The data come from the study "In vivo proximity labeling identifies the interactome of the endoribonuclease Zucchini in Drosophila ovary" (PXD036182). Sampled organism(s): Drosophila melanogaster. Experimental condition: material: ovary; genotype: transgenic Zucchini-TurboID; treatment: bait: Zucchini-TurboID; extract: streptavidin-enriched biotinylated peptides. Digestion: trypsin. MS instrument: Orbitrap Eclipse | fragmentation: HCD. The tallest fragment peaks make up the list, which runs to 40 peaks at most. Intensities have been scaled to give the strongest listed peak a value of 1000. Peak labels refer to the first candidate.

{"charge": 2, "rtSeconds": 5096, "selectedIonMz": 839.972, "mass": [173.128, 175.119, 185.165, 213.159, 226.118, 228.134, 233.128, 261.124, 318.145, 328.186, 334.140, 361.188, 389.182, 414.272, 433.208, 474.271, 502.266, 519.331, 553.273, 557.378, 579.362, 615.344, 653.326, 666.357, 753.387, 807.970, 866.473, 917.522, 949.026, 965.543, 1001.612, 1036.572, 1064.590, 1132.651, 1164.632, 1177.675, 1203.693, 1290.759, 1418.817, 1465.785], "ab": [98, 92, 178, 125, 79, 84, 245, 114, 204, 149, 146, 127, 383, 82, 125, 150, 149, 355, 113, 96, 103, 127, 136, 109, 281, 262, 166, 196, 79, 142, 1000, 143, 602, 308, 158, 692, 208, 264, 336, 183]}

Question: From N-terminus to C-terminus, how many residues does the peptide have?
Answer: Peptide length = 15 residues.

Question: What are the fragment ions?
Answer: 175.119 (y1 +R); 557.378 (y5); 917.522 (y8 +C[+57.0215]TV); 1064.590 (y9 +F); 1177.675 (y10 +L); 1290.759 (y11 +I); 1418.817 (y13 +GA); 261.124 (b2 +PY); 318.145 (b3 +G); 389.182 (b4 +A); 502.266 (b5 +I); 615.344 (b6 +L); 233.128 (a2); 361.188 (a4); 474.271 (a5); 185.165 (int. VL-CO); 213.159 (int. VL)

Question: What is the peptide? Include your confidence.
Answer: PYGAILFC[+57.0215]TVGVLLR [almost certain]

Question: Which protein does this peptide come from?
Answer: Dosage compensation regulator mle (mle, P24785), residues 478 to 492.

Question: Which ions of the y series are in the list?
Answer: y1, y5, y8, y9, y10, y11 and y13.